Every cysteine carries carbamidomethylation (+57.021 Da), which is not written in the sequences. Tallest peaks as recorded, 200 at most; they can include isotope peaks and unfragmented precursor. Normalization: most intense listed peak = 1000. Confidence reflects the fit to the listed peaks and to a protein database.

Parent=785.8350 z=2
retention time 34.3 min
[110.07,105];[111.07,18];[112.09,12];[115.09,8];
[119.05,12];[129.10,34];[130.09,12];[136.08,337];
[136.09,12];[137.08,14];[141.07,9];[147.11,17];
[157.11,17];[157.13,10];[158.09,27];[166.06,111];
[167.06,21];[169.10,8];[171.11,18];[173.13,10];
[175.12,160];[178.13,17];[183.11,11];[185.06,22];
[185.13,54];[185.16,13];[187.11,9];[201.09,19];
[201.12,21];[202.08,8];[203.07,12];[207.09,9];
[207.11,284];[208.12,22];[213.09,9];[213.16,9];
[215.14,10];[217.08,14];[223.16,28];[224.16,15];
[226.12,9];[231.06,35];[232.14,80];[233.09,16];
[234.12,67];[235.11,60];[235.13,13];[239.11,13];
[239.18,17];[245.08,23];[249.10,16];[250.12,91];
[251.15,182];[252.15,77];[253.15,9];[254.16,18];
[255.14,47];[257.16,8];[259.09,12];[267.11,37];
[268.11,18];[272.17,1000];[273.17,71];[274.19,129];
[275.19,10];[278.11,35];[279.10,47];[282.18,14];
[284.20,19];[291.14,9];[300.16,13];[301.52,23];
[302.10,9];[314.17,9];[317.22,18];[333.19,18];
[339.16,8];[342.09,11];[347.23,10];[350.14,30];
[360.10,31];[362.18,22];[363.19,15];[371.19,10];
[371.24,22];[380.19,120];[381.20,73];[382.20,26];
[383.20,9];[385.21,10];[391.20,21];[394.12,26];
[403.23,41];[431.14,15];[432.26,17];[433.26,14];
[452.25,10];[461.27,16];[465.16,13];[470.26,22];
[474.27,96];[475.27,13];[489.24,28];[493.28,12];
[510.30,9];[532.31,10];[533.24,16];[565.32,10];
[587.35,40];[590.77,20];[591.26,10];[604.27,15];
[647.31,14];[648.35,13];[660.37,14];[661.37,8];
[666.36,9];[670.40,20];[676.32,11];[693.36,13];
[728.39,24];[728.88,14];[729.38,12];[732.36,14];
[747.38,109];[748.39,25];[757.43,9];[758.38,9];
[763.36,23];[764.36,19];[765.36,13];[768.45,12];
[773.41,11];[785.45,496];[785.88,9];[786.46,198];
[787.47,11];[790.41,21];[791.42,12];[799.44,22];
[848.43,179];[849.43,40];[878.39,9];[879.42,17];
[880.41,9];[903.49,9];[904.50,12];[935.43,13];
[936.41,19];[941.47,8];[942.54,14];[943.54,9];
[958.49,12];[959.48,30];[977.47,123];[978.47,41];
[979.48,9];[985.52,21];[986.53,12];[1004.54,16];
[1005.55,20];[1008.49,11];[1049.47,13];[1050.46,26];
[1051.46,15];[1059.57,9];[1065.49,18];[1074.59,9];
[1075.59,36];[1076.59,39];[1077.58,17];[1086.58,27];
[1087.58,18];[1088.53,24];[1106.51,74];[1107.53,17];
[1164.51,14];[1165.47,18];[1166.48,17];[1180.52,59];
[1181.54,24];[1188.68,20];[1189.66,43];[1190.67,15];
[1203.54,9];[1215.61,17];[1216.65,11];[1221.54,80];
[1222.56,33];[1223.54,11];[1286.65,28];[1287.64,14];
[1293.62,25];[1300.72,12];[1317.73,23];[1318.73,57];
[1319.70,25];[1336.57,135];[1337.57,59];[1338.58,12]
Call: AYDDEETCIAEVR
Chance of being right: 0.65
Other candidates: AYDDEETCLAEVR, 0.25
The I/L forms fit the peaks equally well.
Annotated peaks (best match): 175.12 y1, 274.19 y2, 403.23 y3, 474.27 y4, 587.35 y5, 747.38 y6, 848.43 y7, 977.47 y8, 489.24 y8++, 1106.51 y9, 1221.54 y10, 1336.57 y11, 235.11 b2, 350.14 b3, 465.16 b4, 157.11 y1-H2O, 158.09 y1-NH3, 257.16 y2-NH3, 1203.54 y10-H2O, 207.11 a2, 300.16 internal AEV, 314.17 internal IAE, 360.10 internal DDE, 394.12 internal YDD, 112.09 R-NH3 immonium, 136.08 Y immonium, 137.08 Y immonium isotope, 208.12 a2 isotope, 275.19 y2 isotope, 475.27 y4 isotope, 748.39 y6 isotope, 849.43 y7 isotope, 978.47 y8 isotope, 979.48 y8 2nd isotope, 1107.53 y9 isotope, 1222.56 y10 isotope, 1337.57 y11 isotope, 1338.58 y11 2nd isotope

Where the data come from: The sample comes from Streptomyces peucetius subsp. caesius. The protease here was trypsin. Setup: Q Exactive HF, HCD.